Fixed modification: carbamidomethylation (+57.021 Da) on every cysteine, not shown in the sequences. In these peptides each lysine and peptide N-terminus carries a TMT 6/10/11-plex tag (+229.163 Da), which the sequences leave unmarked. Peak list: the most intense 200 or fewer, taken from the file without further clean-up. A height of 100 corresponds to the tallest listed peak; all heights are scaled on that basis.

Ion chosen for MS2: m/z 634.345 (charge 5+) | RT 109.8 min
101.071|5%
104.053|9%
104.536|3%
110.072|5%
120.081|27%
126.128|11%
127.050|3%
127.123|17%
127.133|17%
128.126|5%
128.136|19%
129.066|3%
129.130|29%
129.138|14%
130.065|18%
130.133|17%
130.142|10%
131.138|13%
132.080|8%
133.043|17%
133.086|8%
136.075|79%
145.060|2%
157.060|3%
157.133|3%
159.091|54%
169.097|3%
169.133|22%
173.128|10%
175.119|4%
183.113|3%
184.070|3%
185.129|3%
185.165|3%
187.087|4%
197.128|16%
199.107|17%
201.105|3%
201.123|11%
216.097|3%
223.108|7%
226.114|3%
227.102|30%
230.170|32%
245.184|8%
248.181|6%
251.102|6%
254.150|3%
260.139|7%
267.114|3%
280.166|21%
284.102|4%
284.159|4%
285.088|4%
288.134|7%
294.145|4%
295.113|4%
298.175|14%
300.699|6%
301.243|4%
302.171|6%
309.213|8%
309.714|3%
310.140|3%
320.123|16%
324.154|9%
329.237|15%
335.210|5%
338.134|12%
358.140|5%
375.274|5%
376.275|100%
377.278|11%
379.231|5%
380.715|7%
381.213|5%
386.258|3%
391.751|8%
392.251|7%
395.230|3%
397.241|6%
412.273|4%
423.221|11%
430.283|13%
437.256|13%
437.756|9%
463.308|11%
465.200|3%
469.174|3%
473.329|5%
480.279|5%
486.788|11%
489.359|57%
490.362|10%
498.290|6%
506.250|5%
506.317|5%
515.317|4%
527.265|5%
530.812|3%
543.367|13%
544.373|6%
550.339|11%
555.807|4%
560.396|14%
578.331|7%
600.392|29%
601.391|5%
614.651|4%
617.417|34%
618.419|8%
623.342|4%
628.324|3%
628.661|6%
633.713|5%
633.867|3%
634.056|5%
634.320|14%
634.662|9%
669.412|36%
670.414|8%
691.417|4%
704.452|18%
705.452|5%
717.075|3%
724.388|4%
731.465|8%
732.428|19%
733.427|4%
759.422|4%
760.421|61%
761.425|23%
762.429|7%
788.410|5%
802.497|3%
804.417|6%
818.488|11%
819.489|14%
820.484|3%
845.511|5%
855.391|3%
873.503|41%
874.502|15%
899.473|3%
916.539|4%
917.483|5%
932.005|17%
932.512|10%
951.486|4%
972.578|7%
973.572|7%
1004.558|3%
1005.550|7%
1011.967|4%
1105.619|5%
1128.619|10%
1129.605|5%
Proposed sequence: VTLGCLVSSYMPEPVTVTWNSGALK (prob. 99%)
PTMs: only the fixed ones | Backbone bonds with an ion: 15 of 24 | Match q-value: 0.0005
Ions assigned: 101.071 = int. GA-CO | 104.053 = M immonium | 126.128 = tag reporter | 127.050 = int. SG-H2O | 127.123 = tag reporter | 127.133 = tag reporter | 128.126 = tag reporter | 128.136 = tag reporter | 129.066 = int. GA | 129.130 = tag reporter | 129.138 = tag reporter | 130.133 = tag reporter | 130.142 = tag reporter | 131.138 = tag reporter | 133.043 = C(cam) immonium | 136.075 = Y immonium | 145.060 = int. SG | 157.133 = int. AL-CO | 159.091 = W immonium | 169.133 = int. PV-CO | 173.128 = int. VT-CO | 183.113 = int. VT-H2O | 185.129 = int. AL | 197.128 = int. PV | 199.107 = int. PE-CO | 201.123 = int. VT | 216.097 = int. SGA | 223.108 = int. SY-CO | 227.102 = int. PE | 230.170 = whole tag | 245.184 = y2^2 | 251.102 = int. SY | 260.139 = int. TW-CO | 267.114 = int. YM-CO | 280.166 = int. PVT-H2O | 284.159 = int. TVT-H2O | 288.134 = int. TW | 295.113 = int. YM | 298.175 = int. PVT | 300.699 = y4-NH3^2 | 301.243 = a1 | 302.171 = int. TVT | 309.213 = y4^2 | 309.714 = y4^2 13C | 320.123 = int. SSY-H2O | 324.154 = int. PEP | 329.237 = b1 | 338.134 = int. SSY | 358.140 = int. MPE | 376.275 = y1 | 377.278 = y1 13C | 397.241 = int. PVTV | 412.273 = b2-H2O | 423.221 = int. PEPV | 430.283 = b2 | 469.174 = int. SSYM | 489.359 = y2 | 490.362 = y2 13C | 498.290 = int. PVTVT | 543.367 = b3 | 544.373 = b3 13C | 560.396 = y3 | 600.392 = b4 | 601.391 = b4 13C | 617.417 = y4 | 618.419 = y4 13C | 623.342 = int. PEPVTV | 704.452 = y5 | 705.452 = y5 13C | 732.428 = a5 | 733.427 = a5 13C | 760.421 = b5 | 761.425 = b5 13C | 762.429 = b5 13C2 | 818.488 = y6 | 845.511 = a6 | 873.503 = b6 | 874.502 = b6 13C | 972.578 = b7 | 1004.558 = y7 | 1105.619 = y8 | 1128.619 = b9-H2O

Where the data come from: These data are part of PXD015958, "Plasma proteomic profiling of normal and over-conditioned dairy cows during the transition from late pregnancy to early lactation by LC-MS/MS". Material from Bos taurus was analysed. The study asks how the plasma proteome of dairy cows changes during the transition from late pregnancy to early lactation, and whether it differs between over-conditioned (high body condition score) and normal cows. Plasma from 5 cows per group at days -49, +7 and +21 relative to calving was measured by TMT 10plex quantitative proteomics, with a pooled internal standard in each plex. Recorded for this sample: strain: Holstein; material: blood plasma. Digestion protease: trypsin. The mass spectrometer was Q Exactive Plus.